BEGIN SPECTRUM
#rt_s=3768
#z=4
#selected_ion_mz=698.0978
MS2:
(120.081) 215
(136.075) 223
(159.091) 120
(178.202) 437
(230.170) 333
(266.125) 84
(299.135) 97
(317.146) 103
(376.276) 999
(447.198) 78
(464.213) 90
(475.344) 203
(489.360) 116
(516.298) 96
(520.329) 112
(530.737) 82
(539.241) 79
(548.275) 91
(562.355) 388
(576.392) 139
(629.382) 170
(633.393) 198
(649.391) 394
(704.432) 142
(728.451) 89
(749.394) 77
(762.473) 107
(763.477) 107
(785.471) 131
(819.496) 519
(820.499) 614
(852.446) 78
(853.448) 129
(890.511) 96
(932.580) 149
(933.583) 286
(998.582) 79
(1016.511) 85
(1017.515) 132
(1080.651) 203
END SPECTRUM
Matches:
#1 HQHVFDETTLNNFM[Oxidation]GLGQAAWK[TMT6plex], 90%
Mods: oxidation on M14 and a TMT 6/10/11-plex tag on K22 | Precursor mass error: +1.0 ppm | Matched intensity: 33% | Bond coverage: 6 of 21 | Species: Mus musculus | Residues whose order the peaks leave open: H1-Q2, H3-E7, T8-Q18
Labelled peaks: 120.081 = F immonium, 159.091 = W immonium, 230.170 = whole tag, 266.125 = b2, 376.276 = y1, 447.198 = b7^2, 539.241 = b9-H2O^2, 562.355 = y2, 633.393 = y3, 704.432 = y4

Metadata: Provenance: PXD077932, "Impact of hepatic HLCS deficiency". The sample comes from Mus musculus. Conditions of this sample: run type: fraction series; material: liver; genotype: Hlcs floxed; time: 24 h fasted; tmt mix: eGFP-injected control and iCre-injected Hlcs liver knockout; fraction: 8. Digest: trypsin. Fragmentation by HCD; spectra measured on Orbitrap Fusion Lumos.